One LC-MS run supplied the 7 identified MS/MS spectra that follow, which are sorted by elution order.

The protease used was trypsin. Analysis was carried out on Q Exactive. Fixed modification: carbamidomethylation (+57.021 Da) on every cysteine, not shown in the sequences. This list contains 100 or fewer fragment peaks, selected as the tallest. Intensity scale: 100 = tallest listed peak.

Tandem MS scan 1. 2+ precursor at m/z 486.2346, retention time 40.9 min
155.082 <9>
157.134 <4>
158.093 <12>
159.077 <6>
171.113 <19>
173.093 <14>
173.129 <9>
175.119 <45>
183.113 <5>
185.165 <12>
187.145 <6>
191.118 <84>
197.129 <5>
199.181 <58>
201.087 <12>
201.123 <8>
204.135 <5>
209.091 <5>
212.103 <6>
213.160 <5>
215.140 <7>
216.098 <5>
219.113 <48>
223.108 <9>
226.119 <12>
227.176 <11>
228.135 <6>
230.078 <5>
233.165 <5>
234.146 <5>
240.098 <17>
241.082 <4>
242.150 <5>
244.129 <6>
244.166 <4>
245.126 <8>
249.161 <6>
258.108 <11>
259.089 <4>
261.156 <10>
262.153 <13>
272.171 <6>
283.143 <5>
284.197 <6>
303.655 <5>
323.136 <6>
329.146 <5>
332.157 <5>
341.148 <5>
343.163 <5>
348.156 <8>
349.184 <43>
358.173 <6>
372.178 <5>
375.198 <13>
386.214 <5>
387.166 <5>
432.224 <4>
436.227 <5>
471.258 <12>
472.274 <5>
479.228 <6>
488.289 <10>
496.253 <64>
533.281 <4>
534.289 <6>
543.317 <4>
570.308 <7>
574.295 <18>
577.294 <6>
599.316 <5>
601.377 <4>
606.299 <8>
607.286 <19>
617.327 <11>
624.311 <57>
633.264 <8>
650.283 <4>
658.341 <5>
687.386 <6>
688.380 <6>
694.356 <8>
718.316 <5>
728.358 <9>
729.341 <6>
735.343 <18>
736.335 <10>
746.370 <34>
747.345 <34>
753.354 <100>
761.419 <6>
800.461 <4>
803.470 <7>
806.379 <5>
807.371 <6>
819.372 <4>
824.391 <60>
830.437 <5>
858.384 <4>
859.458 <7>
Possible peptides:
1. FAEQFSSR - confident
Modifications: none | Precursor mass error: +3.9 ppm | Stretches of unproven order: none
Peaks accounted for:
- 753.354: y6
- 191.118: a2
- 496.253: y4
- 824.391: y7
- 624.311: y5
- 219.113: b2
- 175.119: y1
- 349.184: y3
- 607.286: y5-NH3
- 735.343: y6-H2O
- 240.098: int. EQ-H2O
- 173.093: int. AE-CO
- 262.153: y2
- 201.087: int. AE
- 158.093: y1-NH3
- 258.108: int. EQ
- 736.335: y6-NH3
- 606.299: y5-H2O
- 348.156: b3
- 245.126: y2-NH3
- 479.228: y4-NH3
- 807.371: y7-NH3
- 332.157: y3-NH3
- 806.379: y7-H2O
- 329.146: int. AEQ
- 303.655: y5-H2O++

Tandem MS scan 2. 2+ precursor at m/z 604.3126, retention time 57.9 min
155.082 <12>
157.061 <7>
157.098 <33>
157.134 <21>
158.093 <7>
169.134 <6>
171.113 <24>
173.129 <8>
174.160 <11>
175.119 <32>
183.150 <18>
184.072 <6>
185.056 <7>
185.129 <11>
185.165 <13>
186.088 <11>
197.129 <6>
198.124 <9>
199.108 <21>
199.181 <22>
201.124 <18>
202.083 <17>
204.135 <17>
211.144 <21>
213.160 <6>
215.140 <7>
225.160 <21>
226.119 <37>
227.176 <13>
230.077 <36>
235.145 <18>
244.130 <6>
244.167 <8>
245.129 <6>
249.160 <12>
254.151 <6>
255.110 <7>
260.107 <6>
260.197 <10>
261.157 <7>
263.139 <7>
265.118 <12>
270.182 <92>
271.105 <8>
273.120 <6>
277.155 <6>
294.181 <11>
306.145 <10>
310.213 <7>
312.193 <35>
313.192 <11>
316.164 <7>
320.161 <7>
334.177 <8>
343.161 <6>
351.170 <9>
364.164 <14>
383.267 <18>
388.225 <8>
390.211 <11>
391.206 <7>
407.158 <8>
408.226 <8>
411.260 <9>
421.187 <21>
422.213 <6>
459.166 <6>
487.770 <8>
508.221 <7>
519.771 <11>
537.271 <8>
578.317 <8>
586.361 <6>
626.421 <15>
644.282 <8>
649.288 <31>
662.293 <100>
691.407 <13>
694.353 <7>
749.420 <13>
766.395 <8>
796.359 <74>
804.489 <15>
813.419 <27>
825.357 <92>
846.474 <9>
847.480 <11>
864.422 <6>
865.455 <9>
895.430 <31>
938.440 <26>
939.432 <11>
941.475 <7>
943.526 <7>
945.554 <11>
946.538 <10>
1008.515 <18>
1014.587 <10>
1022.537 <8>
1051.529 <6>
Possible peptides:
1. GVLLYGPSGCGK - confident
Modifications: only the fixed ones | Precursor mass error: +3.3 ppm | Stretches of unproven order: G1-V2, G6-P7, G11-K12
Peaks accounted for:
- 662.293: y7
- 270.182: b3
- 825.357: y8
- 157.098: b2
- 938.440: y9
- 421.187: y4
- 383.267: b4
- 204.135: y2
- 364.164: y3
- 334.177: int. LYG
- 644.282: y7-H2O
- 508.221: y5
- 459.166: int. PSGCG
- 1051.529: y10

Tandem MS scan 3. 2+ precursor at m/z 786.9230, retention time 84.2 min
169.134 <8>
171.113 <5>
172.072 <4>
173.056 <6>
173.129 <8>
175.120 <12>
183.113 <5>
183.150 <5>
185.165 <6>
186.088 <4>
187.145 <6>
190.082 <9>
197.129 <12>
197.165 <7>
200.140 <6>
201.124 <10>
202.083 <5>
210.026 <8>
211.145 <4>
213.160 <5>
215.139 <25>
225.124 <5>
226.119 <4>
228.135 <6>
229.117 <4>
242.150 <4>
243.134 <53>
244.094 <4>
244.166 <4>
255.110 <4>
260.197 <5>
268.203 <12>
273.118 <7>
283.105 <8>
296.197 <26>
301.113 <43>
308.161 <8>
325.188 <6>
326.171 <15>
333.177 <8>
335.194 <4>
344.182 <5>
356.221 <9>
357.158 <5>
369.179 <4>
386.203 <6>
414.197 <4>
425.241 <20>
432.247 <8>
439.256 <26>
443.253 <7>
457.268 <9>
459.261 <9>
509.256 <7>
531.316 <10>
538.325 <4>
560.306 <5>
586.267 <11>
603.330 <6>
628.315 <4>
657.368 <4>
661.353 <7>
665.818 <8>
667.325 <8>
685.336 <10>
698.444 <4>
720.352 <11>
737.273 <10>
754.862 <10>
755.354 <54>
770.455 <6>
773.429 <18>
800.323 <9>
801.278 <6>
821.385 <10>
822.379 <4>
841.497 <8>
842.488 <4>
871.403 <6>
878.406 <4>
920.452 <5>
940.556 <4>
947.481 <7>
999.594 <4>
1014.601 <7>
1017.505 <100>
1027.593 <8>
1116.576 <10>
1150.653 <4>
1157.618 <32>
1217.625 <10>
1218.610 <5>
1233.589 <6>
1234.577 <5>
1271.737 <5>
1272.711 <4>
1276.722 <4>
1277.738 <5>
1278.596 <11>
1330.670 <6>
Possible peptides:
1. IELTVPVCTQVGEK - confident
Modifications: only the fixed ones | Precursor mass error: +5.4 ppm | Stretches of unproven order: I1-E2, G12-K14
Peaks accounted for:
- 1017.505: y9
- 243.134: b2
- 439.256: b4-H2O
- 296.197: int. VPV
- 215.139: a2
- 326.171: int. ELT-H2O
- 586.267: int. PVCTQ
- 685.336: int. PVCTQV
- 1116.576: y10
- 821.385: y7
- 1217.625: y11
- 457.268: b4
- 356.221: b3
- 333.177: y3
- 432.247: y4
- 509.256: y9++
- 661.353: y6
- 443.253: int. ELTV
- 386.203: int. TQVG
- 344.182: int. ELT
- 920.452: y8
- 225.124: b2-H2O
- 357.158: int. PVC
- 560.306: y5
- 414.197: int. QVGE
- 538.325: b5-H2O

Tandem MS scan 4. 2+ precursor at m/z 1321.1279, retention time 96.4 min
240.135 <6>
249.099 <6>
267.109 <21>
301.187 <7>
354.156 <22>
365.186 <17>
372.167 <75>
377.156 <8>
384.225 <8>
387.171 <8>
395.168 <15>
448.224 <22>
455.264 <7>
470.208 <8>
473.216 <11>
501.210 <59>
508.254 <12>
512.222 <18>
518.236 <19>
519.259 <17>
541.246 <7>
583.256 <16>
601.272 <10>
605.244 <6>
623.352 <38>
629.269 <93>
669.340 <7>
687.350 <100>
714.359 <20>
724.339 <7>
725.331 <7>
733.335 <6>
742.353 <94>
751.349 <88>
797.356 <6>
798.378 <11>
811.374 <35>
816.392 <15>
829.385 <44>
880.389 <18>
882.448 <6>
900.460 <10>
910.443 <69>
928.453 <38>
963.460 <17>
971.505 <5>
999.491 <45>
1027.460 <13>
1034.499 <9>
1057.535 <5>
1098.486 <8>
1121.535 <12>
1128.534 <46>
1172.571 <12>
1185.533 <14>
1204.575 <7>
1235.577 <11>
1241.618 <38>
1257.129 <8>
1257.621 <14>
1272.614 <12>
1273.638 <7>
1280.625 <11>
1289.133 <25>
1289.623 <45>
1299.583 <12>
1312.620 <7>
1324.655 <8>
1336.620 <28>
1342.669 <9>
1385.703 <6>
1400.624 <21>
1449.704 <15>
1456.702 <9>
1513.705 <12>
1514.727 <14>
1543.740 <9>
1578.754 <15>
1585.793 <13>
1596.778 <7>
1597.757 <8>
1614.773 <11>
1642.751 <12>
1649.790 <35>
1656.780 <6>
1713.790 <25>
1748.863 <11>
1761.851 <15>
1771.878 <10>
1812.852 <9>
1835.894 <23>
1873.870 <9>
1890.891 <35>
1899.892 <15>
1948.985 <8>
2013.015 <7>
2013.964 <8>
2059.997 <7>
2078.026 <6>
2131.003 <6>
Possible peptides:
1. AYHEQLSVAEITNSSFEPASMMAK - confident
Modifications: none | Precursor mass error: +8.0 ppm | Stretches of unproven order: A1-H3, S15-K24
Peaks accounted for:
- 742.353: b6
- 629.269: b5
- 372.167: b3
- 910.443: b8-H2O
- 501.210: b4
- 1128.534: b10
- 999.491: b9
- 829.385: b7
- 928.453: b8
- 1241.618: b11
- 811.374: b7-H2O
- 1713.790: y16
- 354.156: b3-H2O
- 1400.624: y13
- 267.109: int. HE
- 714.359: a6
- 1899.892: y18
- 395.168: int. HEQ
- 1185.533: y11
- 1642.751: y15
- 1513.705: y14
- 508.254: int. HEQL
- 1299.583: y12
- 473.216: a4
- 900.460: a8
- 601.272: a5
- 1342.669: b12
- 1456.702: b13
- 1543.740: b14
- 1812.852: y17
- 377.156: int. HEQ-H2O
- 1324.655: b12-H2O
- 387.171: int. PASM
- 725.331: b6-NH3
- 724.339: b6-H2O
- 249.099: int. HE-H2O

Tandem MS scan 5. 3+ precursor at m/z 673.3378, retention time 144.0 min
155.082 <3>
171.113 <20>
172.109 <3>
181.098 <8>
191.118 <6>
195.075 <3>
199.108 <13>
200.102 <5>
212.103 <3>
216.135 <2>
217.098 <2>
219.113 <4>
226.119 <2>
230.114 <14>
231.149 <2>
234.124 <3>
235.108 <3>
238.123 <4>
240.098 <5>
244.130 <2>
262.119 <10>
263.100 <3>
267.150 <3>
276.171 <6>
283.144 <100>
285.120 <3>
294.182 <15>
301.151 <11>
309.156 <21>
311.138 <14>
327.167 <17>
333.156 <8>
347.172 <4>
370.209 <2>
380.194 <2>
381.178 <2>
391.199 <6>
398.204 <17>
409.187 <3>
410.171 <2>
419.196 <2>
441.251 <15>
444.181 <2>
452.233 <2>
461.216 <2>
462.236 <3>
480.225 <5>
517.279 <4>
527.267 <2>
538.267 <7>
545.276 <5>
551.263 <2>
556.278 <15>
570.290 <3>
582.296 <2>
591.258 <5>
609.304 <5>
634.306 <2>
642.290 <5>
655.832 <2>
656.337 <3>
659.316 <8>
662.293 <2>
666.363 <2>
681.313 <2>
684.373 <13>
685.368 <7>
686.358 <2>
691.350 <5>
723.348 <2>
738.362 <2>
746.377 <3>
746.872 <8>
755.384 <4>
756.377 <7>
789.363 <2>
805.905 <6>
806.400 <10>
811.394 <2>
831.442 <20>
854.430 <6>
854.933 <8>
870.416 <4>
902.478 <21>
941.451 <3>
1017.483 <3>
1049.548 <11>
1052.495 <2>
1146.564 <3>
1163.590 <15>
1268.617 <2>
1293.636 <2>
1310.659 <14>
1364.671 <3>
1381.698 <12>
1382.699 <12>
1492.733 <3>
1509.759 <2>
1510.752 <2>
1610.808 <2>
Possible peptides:
1. YFPTQAFNFAFKDFFK - confident
Modifications: none | Precursor mass error: +7.0 ppm | Stretches of unproven order: Y1-F2, F15-K16
Peaks accounted for:
- 283.144: a2
- 309.156: int. PTQ-H2O
- 902.478: y7
- 171.113: int. PT-CO
- 831.442: y6
- 327.167: int. PTQ
- 398.204: int. PTQA
- 441.251: y3
- 294.182: y2
- 556.278: y4
- 1163.590: y9
- 230.114: int. TQ
- 1310.659: y10
- 311.138: b2
- 199.108: int. PT
- 684.373: y5
- 1382.699: y11 iso1
- 1381.698: y11
- 1049.548: y8
- 301.151: int. TQA
- 806.400: y13++ iso1
- 262.119: int. FN
- 854.933: y14++ iso1
- 659.316: int. PTQAFN
- 333.156: int. AFN
- 746.872: y12-NH3++
- 181.098: int. PT-H2O
- 538.267: y4-H2O
- 854.430: y14++
- 276.171: y2-H2O
- 805.905: y13++
- 391.199: int. FKD
- 191.118: int. AF-CO
- 545.276: int. PTQAF
- 200.102: int. QA
- 480.225: int. AFNF
- 691.350: y11++
- 755.384: y12++
- 219.113: int. AF
- 347.172: int. QAF
- 746.377: y12-H2O++
- 234.124: int. FN-CO
- 1146.564: y9-NH3
- 172.109: int. QA-CO
- 462.236: int. AFKD
- 656.337: y10++ iso1
- 212.103: int. TQ-H2O
- 1364.671: y11-NH3
- 409.187: int. FNF
- 1492.733: y12-NH3
- 655.832: y10++
- 1510.752: y12 iso1
- 244.130: int. KD
- 1293.636: y10-NH3
- 723.348: b12-NH3++
- 410.171: int. DFF
- 1509.759: y12
- 582.296: y9++
- 1610.808: y13
- 216.135: int. KD-CO
- 380.194: a3
- 666.363: y5-H2O
- 461.216: int. QAFN

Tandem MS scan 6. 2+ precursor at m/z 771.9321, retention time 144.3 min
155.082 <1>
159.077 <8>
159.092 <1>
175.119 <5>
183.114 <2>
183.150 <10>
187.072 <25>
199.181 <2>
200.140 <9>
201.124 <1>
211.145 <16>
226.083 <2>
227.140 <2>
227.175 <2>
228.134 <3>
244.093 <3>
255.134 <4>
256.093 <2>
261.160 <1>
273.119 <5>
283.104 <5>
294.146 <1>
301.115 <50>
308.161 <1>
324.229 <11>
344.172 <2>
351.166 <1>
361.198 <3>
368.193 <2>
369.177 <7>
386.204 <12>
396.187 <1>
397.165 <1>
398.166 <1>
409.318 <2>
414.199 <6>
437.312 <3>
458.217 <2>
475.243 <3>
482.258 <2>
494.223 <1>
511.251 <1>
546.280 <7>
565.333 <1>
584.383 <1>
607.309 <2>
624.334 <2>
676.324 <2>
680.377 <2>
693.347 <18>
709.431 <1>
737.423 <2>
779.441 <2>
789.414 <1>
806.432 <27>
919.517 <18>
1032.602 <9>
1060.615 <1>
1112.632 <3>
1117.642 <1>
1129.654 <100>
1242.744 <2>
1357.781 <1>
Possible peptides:
1. GENLPLIIFANWR - confident
Modifications: none | Precursor mass error: +9.2 ppm | Stretches of unproven order: G1-E2
Peaks accounted for:
- 1129.654: y9
- 301.115: b3
- 806.432: y6
- 187.072: b2
- 919.517: y7
- 693.347: y5
- 211.145: int. LP
- 386.204: a4
- 324.229: int. LPL
- 183.150: int. LP-CO
- 200.140: int. NL-CO
- 1032.602: y8
- 159.077: a2
- 546.280: y4
- 414.199: b4
- 175.119: y1
- 273.119: a3
- 283.104: b3-H2O
- 475.243: y3
- 437.312: int. LPLI
- 244.093: int. EN
- 361.198: y2
- 228.134: int. NL
- 1112.632: y9-NH3
- 458.217: y3-NH3
- 624.334: b6
- 226.083: int. EN-H2O
- 344.172: y2-NH3
- 1242.744: y10
- 737.423: b7
- 199.181: int. LI-CO
- 607.309: b6-NH3
- 227.175: int. LI
- 676.324: y5-NH3
- 511.251: b5
- 565.333: y9++
- 159.092: imm. W
- 709.431: a7
- 584.383: int. PLIIF
- 261.160: int. IF
- 494.223: b5-NH3
- 396.187: b4-H2O

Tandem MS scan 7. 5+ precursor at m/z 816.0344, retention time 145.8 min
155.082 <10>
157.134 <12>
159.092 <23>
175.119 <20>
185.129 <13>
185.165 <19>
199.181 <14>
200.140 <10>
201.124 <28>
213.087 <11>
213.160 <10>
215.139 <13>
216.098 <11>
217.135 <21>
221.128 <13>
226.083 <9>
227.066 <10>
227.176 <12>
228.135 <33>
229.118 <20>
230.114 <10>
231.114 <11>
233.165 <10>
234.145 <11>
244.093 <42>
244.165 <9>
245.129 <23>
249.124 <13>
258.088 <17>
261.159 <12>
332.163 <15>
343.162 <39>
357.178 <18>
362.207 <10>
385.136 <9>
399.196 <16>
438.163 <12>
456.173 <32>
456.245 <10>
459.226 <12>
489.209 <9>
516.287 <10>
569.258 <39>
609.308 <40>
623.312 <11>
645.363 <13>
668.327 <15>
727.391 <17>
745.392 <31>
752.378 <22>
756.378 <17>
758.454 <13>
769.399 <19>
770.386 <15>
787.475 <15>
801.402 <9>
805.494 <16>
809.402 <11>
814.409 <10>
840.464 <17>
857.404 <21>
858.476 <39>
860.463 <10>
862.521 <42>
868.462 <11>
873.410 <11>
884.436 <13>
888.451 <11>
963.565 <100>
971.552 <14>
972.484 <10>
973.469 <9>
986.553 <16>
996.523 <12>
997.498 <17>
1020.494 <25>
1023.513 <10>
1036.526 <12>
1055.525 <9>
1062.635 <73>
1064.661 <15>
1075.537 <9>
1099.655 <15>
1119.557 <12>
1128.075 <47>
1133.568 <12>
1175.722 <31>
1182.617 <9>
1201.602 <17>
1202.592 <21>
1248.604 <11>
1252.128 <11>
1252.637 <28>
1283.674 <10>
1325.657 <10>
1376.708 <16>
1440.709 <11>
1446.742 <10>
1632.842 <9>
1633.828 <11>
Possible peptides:
1. IAM[+15.9949]LAATGLIVQDLFTFPFYSKWYTGEKVWALHDK - confident
Modifications: oxidation on M3 | Precursor mass error: +9.8 ppm | Stretches of unproven order: I1-A2, L4-A5, A6-G8, V11-L14, P18-K22, G26-K28, W30-L32, H33-K35
Peaks accounted for:
- 1128.075: y18++
- 343.162: int. VQD
- 858.476: b9
- 745.392: b8
- 1252.637: y20++ iso1
- 159.092: imm. W
- 752.378: y18+++
- 769.399: y6
- 357.178: int. QDL
- 727.391: b8-H2O
- 840.464: b9-H2O
- 1201.602: y19++
- 997.498: y16-NH3++
- 399.196: y3
- 332.163: b3
- 971.552: b10
- 185.129: b2
- 157.134: a2
- 1119.557: y18-NH3++
- 809.402: int. PFYSKW
- 868.462: y7
- 1252.128: y20++
- 1283.674: y11
- 456.245: int. IVQD
- 362.207: int. LFT
- 1325.657: y21++
- 230.114: int. ATG
- 1446.742: y12
- 516.287: b5
- 801.402: y19+++
- 1182.617: y10
- 1632.842: y13